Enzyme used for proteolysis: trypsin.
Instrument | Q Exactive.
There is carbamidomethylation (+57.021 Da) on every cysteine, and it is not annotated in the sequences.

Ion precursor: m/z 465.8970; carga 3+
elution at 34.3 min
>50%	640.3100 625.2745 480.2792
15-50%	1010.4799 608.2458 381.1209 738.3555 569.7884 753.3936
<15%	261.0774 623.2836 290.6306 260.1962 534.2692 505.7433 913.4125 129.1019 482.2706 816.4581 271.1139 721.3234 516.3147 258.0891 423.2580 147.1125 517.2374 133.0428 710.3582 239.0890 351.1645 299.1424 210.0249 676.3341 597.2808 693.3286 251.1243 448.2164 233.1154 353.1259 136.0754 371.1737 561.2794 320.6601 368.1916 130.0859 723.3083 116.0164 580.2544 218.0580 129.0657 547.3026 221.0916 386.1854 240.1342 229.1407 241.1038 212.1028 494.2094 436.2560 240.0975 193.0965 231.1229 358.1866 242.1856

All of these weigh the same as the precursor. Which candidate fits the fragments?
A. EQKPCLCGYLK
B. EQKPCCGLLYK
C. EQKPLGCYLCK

A, sequence EQKPCLCGYLK. The matched b and y ions number 10 for A, 7 for B and 5 for C.

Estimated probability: 0.99
Assigned peaks: 129.10 = y1-H2O; 130.09 = y1-NH3; 133.04 = imm C(cam); 136.08 = imm Y; 147.11 = y1; 193.10 = GY-CO internal; 218.06 = CG internal; 221.09 = GY internal; 240.10 = b2-H2O; 242.19 = y2-H2O; 258.09 = PC internal; 260.20 = y2; 320.66 = y5++; 368.19 = b3-H2O; 371.17 = PCL internal; 381.12 = CGY internal; 386.19 = KPC internal; 423.26 = y3; 480.28 = y4; 505.74 = y8++; 561.28 = y9-NH3++; 569.79 = y9++; 623.28 = y5-NH3; 625.27 = b5-H2O; 640.31 = y5; 738.36 = b6-H2O; 753.39 = y6; 1010.48 = y8